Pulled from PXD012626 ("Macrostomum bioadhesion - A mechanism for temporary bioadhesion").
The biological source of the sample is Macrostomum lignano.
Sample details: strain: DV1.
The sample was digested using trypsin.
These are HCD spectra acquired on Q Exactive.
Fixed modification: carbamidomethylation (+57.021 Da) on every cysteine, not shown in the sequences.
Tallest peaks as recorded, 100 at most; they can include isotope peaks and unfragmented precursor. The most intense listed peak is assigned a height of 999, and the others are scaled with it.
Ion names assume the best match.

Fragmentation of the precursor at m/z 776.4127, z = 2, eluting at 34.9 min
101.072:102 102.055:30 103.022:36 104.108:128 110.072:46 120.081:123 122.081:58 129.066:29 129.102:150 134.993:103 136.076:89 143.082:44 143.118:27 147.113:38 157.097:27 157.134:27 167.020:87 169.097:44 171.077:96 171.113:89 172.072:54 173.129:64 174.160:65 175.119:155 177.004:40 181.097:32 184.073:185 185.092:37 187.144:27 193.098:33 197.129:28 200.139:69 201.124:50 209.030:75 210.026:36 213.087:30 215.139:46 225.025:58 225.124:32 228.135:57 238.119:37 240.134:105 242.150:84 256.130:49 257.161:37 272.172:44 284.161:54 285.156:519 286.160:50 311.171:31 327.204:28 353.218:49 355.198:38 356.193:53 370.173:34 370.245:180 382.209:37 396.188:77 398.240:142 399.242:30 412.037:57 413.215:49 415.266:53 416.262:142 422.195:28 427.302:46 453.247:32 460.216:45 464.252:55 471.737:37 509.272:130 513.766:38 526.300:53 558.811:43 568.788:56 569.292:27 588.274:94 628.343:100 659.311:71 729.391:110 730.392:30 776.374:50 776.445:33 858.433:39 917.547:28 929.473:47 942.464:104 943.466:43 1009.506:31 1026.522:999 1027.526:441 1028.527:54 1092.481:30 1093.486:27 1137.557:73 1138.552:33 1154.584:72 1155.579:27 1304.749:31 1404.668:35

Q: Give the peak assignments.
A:
y1 +R: 175.119
y3 +QL: 416.262
y5 +PD: 628.343
y6 +T: 729.391
y7 +E: 858.433
y8 +A: 929.473
y9 +P: 1026.522
y9²⁺: 513.766
y10 +Q: 1154.584
b2 +LG: 171.113
b3 +N: 285.156
b4 +L: 398.240
b5 +Q: 526.300
y9-NH3: 1009.506
y10-NH3: 1137.557
y10-H2O²⁺: 568.788
b5-NH3: 509.272
a2: 143.118
a3: 257.161
a4: 370.245
int. PA: 169.097
int. GN: 172.072
int. PD-CO: 185.092
int. NL-CO: 200.139
int. PD: 213.087
int. NL: 228.135
int. LQ: 242.150
int. NLQ: 356.193
int. GNLQ: 413.215
int. NLQP: 453.247
Imm-Q: 101.072
Imm-E: 102.055
b3 13C: 286.160
b4 13C: 399.242
y10-H2O²⁺ 13C: 569.292
y6 13C: 730.392
y9 13C: 1027.526
y9 13C2: 1028.527
y10-NH3 13C: 1138.552
y10 13C: 1155.579

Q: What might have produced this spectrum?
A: LGNLQPAETPDQLR
Confidence: almost certain